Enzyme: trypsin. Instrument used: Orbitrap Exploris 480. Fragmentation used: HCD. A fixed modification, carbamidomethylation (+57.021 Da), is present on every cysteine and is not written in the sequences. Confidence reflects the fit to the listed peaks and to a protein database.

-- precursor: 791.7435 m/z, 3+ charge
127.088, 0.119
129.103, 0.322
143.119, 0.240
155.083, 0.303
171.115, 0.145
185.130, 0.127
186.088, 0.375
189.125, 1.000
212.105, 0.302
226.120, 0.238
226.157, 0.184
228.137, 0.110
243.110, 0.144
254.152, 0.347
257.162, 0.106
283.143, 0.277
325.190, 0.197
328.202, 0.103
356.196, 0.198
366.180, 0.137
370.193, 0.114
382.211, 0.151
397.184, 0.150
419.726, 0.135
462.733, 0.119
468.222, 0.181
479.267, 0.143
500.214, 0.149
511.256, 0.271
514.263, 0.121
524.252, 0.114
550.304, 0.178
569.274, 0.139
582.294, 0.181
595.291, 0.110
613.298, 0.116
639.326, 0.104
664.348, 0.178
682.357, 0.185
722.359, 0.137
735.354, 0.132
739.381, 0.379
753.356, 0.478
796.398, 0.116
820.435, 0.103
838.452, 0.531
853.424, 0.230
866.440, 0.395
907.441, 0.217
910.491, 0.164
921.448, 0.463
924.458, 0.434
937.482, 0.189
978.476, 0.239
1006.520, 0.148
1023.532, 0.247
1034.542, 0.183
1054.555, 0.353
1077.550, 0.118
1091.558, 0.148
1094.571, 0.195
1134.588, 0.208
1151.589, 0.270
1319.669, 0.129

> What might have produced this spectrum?
#1 ANPNATLGGGAVAGPAPGVAGEAGGGIAV, very strong

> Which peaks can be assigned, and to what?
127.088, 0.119 unknown
129.103, 0.322 unknown
143.119, 0.240 unknown
155.083, 0.303 unknown
171.115, 0.145 y2-H2O
185.130, 0.127 unknown
186.088, 0.375 b2
189.125, 1.000 y2
212.105, 0.302 unknown
226.120, 0.238 int AGP
226.157, 0.184 unknown
228.137, 0.110 int LGG
243.110, 0.144 int GGGA
254.152, 0.347 int PGV
257.162, 0.106 unknown
283.143, 0.277 b3
325.190, 0.197 int VAGP
328.202, 0.103 unknown
356.196, 0.198 unknown
366.180, 0.137 unknown
370.193, 0.114 unknown
382.211, 0.151 int PGVAG
397.184, 0.150 b4
419.726, 0.135 unknown
462.733, 0.119 unknown
468.222, 0.181 b5
479.267, 0.143 unknown
500.214, 0.149 unknown
511.256, 0.271 int PGVAGE
514.263, 0.121 unknown
524.252, 0.114 unknown
550.304, 0.178 unknown
569.274, 0.139 b6
582.294, 0.181 unknown
595.291, 0.110 unknown
613.298, 0.116 unknown
639.326, 0.104 unknown
664.348, 0.178 b7-H2O
682.357, 0.185 b7
722.359, 0.137 b8-NH3
735.354, 0.132 unknown
739.381, 0.379 b8
753.356, 0.478 unknown
796.398, 0.116 b9
820.435, 0.103 unknown
838.452, 0.531 unknown
853.424, 0.230 b10
866.440, 0.395 unknown
907.441, 0.217 b11-NH3
910.491, 0.164 unknown
921.448, 0.463 unknown
924.458, 0.434 b11
937.482, 0.189 unknown
978.476, 0.239 unknown
1006.520, 0.148 unknown
1023.532, 0.247 b12
1034.542, 0.183 unknown
1054.555, 0.353 y13
1077.550, 0.118 b13-NH3
1091.558, 0.148 unknown
1094.571, 0.195 b13
1134.588, 0.208 unknown
1151.589, 0.270 b14
1319.669, 0.129 b16

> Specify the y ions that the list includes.
y2 and y13.